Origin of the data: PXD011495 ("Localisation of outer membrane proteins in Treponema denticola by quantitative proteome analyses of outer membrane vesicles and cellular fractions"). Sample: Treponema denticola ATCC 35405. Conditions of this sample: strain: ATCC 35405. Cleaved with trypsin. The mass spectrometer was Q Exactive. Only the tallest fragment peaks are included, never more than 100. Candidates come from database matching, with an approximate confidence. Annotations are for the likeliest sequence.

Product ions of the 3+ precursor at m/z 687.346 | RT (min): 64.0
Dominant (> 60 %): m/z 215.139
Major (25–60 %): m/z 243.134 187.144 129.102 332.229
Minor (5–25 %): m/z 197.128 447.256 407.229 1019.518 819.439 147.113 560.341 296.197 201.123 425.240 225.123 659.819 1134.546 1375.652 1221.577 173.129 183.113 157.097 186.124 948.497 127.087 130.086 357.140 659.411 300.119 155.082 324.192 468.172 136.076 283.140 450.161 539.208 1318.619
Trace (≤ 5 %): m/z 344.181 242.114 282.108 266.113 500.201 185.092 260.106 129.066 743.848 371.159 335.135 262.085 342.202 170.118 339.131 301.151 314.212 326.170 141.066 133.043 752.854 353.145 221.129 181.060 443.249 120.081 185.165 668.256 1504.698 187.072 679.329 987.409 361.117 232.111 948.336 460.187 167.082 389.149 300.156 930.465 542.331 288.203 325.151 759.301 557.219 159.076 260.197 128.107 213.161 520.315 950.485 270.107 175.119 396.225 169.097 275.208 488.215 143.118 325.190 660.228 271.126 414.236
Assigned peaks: 127.087 is internal GP-CO; 129.102 is y1-H2O; 130.086 is y1-NH3; 133.043 is imm(C(cam)); 147.113 is y1; 155.082 is internal GP; 157.097 is internal PS-CO; 159.076 is internal EG-CO; 167.082 is internal PS-H2O; 173.129 is internal VT-CO; 183.113 is internal VT-H2O; 185.092 is internal PS; 185.165 is internal LV-CO; 186.124 is internal GK; 187.072 is internal EG; 201.123 is internal VT; 213.161 is internal LV; 215.139 is a2; 225.123 is b2-H2O; 232.111 is internal C(+57.02)V-CO; 242.114 is internal GPS; 243.134 is b2; 260.106 is internal C(+57.02)V; 275.208 is y2; 282.108 is internal PSD-H2O; 300.119 is internal PSD; 300.156 is internal LEG; 301.151 is internal N(+0.98)GK; 324.192 is b3-H2O; 326.170 is internal TLE-H2O; 332.229 is y3; 342.202 is b3; 344.181 is internal TLE; 357.140 is internal GPSD; 361.117 is internal AEC(+57.02); 371.159 is internal EGPS; 389.149 is internal EC(+57.02)V; 414.236 is internal IN(+0.98)GK; 425.240 is b4-H2O; 443.249 is b4; 447.256 is y4; 460.187 is internal AEC(+57.02)V; 488.215 is internal C(+57.02)VIN(+0.98); 500.201 is internal PSDAE; 560.341 is y5; 659.411 is y6; 659.819 is y12++; 660.228 is internal PSDAEC(+57.02); 679.329 is y13-H2O++; 743.848 is y14-H2O++; 752.854 is y14++; 819.439 is y7; 930.465 is y8-H2O; 1019.518 is y9; 1134.546 is y10; 1221.577 is y11; 1318.619 is y12; 1375.652 is y13; 1504.698 is y14
Proposed peptides:
* ELVTLEGPSDAEC(+57.02)VIN(+0.98)GKK: 99%
PTMs: carbamidomethylation on C13 and deamidation on N16
Formula: C87H146N22O33S
Theoretical neutral mass: 2059.0143 Da
Explained intensity: 72%
Backbone bonds with an ion: 16 of 18
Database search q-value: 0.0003
Protein match: 8-amino-7-oxononanoate synthase (TDE_2194, Q73KM3)
Order not fixed by the main ion series: E1-L2, A11-E12